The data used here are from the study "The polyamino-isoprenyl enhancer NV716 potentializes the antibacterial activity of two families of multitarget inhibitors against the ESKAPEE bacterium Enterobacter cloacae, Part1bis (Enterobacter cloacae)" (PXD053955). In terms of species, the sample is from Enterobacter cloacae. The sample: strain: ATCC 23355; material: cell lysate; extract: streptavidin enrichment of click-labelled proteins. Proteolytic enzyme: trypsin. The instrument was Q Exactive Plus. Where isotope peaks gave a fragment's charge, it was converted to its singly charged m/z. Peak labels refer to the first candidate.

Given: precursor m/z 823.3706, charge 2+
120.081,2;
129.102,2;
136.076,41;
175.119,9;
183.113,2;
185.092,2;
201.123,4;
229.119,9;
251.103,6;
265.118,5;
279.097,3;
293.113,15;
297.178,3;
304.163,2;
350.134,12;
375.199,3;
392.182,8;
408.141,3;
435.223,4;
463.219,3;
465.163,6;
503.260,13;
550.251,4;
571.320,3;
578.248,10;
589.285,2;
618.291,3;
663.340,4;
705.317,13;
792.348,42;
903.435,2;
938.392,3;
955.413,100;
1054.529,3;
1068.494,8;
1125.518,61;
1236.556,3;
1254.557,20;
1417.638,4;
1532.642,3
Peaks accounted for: 955.413 y8, 1125.518 y10, 792.348 y7, 136.076 immonium Y, 1254.557 y11, 293.113 int. YE, 503.260 y4, 705.317 y6, 350.134 int. YEG, 578.248 b5, 175.119 y1, 229.119 b2, 1068.494 y9, 392.182 b3, 251.103 int. YS, 465.163 int. DYEG, 265.118 int. YE-28, 550.251 a5, 201.123 a2, 1417.638 y12, 408.141 int. DYE, 938.392 y8-17, 1236.556 y11-18, 279.097 int. DY, 1532.642 y13, 375.199 y3, 463.219 int. YEGI, 618.291 y5, 304.163 y2
Proposed sequence: LDYEGIYSSDQAER, confident, 99%
Formula: C70H104N18O28
Calculated monoisotopic mass: 1644.7267 Da
Intensity explained: 93%
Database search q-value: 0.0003
Measured neutral mass: 1644.727 Da
Stretches of unproven order: none